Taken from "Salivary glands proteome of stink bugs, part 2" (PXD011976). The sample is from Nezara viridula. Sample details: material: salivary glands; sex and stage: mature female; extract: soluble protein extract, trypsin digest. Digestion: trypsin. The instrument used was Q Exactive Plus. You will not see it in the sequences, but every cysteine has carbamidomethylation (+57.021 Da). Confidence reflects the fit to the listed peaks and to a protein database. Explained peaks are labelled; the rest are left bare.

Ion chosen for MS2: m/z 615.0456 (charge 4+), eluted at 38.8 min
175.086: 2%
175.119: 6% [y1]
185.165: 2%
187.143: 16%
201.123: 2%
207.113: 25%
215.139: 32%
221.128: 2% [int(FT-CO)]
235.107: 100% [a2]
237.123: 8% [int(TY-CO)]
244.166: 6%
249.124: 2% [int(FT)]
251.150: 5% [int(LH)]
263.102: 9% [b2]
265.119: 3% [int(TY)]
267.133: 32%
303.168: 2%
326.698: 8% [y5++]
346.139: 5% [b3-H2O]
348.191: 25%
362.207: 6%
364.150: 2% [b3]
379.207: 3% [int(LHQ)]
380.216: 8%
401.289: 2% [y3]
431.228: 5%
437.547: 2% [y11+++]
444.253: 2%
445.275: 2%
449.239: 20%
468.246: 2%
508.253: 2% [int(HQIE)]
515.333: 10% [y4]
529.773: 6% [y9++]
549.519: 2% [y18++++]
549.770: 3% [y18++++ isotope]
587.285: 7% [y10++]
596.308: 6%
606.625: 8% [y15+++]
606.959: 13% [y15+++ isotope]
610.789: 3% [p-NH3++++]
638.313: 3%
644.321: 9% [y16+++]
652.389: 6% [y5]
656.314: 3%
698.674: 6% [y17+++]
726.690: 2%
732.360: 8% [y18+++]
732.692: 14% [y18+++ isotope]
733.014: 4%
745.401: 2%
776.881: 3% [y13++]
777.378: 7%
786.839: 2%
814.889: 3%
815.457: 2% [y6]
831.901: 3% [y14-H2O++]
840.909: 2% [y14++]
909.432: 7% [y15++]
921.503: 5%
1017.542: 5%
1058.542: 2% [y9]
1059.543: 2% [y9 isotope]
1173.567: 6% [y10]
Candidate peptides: {"DFTYLHQIEHN[Deamidated]GDAYHNLIR": 0.99}
Calculated mass: 2456.1509 Da
Precursor error: +1.0 ppm
Matched intensity: 55%
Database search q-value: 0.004
Protein match: J domain-containing protein (NEZAVI_LOCUS12005, A0A9P0HIW6)
Taxon: Nezara viridula